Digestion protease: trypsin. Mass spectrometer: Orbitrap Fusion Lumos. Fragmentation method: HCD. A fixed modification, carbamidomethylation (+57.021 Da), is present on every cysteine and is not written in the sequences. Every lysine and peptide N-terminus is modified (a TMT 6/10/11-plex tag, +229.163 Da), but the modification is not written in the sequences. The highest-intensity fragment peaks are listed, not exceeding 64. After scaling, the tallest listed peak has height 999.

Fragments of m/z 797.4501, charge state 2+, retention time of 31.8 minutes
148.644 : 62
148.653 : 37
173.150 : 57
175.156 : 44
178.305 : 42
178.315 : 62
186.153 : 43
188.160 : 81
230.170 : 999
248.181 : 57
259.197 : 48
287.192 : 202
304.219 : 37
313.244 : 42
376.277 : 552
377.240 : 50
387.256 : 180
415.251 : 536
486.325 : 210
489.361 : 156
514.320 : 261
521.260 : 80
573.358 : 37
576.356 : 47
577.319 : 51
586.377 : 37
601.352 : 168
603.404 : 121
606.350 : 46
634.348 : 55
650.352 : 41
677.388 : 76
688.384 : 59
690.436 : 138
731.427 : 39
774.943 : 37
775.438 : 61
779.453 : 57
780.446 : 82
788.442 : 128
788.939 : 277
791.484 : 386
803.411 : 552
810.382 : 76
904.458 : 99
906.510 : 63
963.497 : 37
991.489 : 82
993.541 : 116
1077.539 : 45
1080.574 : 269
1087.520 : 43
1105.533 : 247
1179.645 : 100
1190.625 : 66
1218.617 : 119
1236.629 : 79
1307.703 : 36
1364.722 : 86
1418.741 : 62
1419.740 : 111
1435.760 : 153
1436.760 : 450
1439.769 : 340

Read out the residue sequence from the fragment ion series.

Precursor record: m/z 797.4501 | charge 2+ | neutral mass 1592.886 Da.

Starting from water plus a proton (19.018), the y series reads from the C-terminus:
y1 376.277: +357.259 = K(+229.16)
y2 489.361: +113.084 = L/I
y3 603.404: +114.043 = N
y4 690.436: +87.032 = S
y5 791.484: +101.048 = T
y6 906.510: +115.026 = D
y7 993.541: +87.031 = S
y8 1080.574: +87.033 = S
y9 1179.645: +99.071 = V
y10 1307.703: +128.058 = Q
Spacing between the final y ion and MH+: 286.19 = G with the terminal +229.16

b series, reading in from the N-terminus, initial value a proton (1.007):
b1 287.192: +286.185 = G with the terminal +229.16
b2 415.251: +128.059 = Q
b3 514.320: +99.069 = V
b4 601.352: +87.032 = S
b5 688.384: +87.032 = S
b6 803.411: +115.027 = D
b7 904.458: +101.047 = T
b8 991.489: +87.031 = S
b9 1105.533: +114.044 = N
b10 1218.617: +113.084 = L/I
From the last b ion to the whole peptide (MH+, less water): 357.27 = K(+229.16)

We match the spectrum to GQVSSDTSNLK, calculated mass 1592.878 Da. The mass differences alone cannot distinguish L from I.

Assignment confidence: 0.99
Fragment assignments: 230.170 -> whole tag | 259.197 -> a1 | 287.192 -> b1 | 376.277 -> y1 | 387.256 -> a2 | 415.251 -> b2 | 486.325 -> a3 | 489.361 -> y2 | 514.320 -> b3 | 573.358 -> a4 | 586.377 -> y3-17 | 601.352 -> b4 | 603.404 -> y3 | 688.384 -> b5 | 690.436 -> y4 | 788.442 -> p-18(2+) | 788.939 -> p-17(2+) | 791.484 -> y5 | 803.411 -> b6 | 904.458 -> b7 | 906.510 -> y6 | 963.497 -> a8 | 991.489 -> b8 | 993.541 -> y7 | 1077.539 -> a9 | 1080.574 -> y8 | 1087.520 -> b9-18 | 1105.533 -> b9 | 1179.645 -> y9 | 1190.625 -> a10 | 1218.617 -> b10 | 1307.703 -> y10